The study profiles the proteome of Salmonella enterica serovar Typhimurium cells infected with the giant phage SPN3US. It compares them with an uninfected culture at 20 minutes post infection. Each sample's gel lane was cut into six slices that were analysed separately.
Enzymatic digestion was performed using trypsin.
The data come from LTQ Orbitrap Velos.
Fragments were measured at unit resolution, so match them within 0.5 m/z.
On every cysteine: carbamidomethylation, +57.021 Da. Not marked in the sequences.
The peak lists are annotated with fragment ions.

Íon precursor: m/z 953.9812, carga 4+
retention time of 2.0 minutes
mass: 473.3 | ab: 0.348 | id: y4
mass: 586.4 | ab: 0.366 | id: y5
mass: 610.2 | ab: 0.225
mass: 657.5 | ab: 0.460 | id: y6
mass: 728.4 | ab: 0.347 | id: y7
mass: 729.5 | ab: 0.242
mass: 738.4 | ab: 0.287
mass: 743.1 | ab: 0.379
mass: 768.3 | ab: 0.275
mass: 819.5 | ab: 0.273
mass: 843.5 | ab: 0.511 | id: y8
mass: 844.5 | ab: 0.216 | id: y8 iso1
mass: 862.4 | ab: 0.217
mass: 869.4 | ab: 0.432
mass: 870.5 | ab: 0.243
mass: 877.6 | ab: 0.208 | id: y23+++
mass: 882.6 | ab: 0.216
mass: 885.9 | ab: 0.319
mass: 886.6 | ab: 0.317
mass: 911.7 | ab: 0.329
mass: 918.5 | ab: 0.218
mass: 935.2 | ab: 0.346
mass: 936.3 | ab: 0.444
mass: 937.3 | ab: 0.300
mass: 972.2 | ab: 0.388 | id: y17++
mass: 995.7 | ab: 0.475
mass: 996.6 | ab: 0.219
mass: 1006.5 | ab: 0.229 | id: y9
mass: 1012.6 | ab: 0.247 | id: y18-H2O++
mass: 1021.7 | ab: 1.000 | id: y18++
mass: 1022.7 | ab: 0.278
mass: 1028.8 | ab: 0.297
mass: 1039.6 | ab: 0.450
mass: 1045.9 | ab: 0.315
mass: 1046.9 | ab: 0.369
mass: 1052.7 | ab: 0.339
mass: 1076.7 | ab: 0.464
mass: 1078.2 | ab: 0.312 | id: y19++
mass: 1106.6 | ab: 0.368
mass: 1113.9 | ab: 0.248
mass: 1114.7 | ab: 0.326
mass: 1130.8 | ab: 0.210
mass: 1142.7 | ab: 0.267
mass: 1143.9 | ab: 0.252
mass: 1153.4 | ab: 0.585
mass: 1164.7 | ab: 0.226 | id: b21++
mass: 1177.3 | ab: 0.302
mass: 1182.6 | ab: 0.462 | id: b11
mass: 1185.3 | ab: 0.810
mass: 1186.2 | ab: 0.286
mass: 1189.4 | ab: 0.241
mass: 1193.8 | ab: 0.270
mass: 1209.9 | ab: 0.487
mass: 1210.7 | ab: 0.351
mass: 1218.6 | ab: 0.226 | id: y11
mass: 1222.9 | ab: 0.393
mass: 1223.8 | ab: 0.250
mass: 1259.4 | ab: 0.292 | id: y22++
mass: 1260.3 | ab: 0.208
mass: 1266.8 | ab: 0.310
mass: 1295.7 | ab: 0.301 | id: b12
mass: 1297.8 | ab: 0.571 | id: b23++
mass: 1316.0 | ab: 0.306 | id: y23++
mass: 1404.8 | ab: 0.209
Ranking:
#1 AVIVLDENDNVIFSQLVDEITHEPDYDAALNVLK via the M+1 peak 80%
#2 AVIVLDENDNVIFSQ(deam)LVDEITHEPDYDAALNVLK 5%
Observed mass: 3811.896 Da (M+1 peak)